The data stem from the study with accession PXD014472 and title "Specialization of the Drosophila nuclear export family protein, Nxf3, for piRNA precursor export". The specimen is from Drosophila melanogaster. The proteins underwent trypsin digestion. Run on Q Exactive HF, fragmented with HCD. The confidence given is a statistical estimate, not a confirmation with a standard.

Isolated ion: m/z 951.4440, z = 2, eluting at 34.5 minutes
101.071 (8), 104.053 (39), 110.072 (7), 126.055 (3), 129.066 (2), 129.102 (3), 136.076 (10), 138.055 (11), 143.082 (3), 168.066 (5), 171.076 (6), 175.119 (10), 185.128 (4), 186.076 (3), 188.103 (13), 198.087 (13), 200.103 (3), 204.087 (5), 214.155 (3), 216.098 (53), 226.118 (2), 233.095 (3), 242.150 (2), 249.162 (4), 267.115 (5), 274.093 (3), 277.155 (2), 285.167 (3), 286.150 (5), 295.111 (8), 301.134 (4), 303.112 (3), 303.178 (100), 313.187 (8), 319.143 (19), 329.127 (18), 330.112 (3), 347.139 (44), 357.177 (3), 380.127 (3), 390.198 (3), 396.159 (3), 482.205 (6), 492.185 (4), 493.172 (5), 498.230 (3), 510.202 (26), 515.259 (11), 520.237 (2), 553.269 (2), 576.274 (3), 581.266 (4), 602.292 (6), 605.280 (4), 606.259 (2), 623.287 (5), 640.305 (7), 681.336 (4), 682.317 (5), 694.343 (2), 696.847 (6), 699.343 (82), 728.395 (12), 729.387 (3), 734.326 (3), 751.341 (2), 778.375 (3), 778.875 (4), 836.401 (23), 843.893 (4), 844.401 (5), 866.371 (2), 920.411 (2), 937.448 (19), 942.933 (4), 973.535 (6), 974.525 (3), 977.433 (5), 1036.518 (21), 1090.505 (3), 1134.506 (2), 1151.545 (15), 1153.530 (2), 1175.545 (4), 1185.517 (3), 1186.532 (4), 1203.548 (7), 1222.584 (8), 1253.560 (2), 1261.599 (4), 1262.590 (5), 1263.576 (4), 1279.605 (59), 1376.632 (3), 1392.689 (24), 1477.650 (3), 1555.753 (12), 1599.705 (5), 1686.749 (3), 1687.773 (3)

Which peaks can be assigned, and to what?
175.119 (y1); 303.178 (y2); 515.259 (y4); 602.292 (y5); 699.343 (y6); 836.401 (y7); 937.448 (y8); 1036.518 (y9); 1151.545 (y10); 576.274 (y10^2); 1222.584 (y11); 1279.605 (y12); 640.305 (y12^2); 1392.689 (y13); 696.847 (y13^2); 1555.753 (y14); 778.375 (y14^2); 843.893 (y15^2); 216.098 (b2); 347.139 (b3); 510.202 (b4); 623.287 (b5); 751.341 (b7); 866.371 (b8); 1203.548 (b11); 1599.705 (b15); 285.167 (y2-18); 286.150 (y2-17); 498.230 (y4-17); 681.336 (y6-18); 682.317 (y6-17); 1261.599 (y12-18); 198.087 (b2-18); 329.127 (b3-18); 330.112 (b3-17); 493.172 (b4-17); 605.280 (b5-18); 606.259 (b5-17); 188.103 (a2); 319.143 (a3); 482.205 (a4); 1175.545 (a11); 942.933 (precursor-17^2); 129.066 (int GA); 233.095 (int TM); 242.150 (int IGA); 249.162 (int YI-28); 267.115 (int MY-28); 277.155 (int YI); 295.111 (int MY); 357.177 (int IGAD); 396.159 (int TMY); 101.071 (imm. Q); 104.053 (imm. M); 110.072 (imm. H); 136.076 (imm. Y); 778.875 (y14^2+i); 844.401 (y15^2+i)

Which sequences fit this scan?
#1 NTMYIGADVTHPSPDQR (99%)

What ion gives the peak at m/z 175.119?
The annotation at m/z 175.119 is y1, which stands for the last residue (R), charge 1+.

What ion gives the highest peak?
At m/z 303.178 the ion is y2, which denotes the last 2 residues (QR), charge 1+.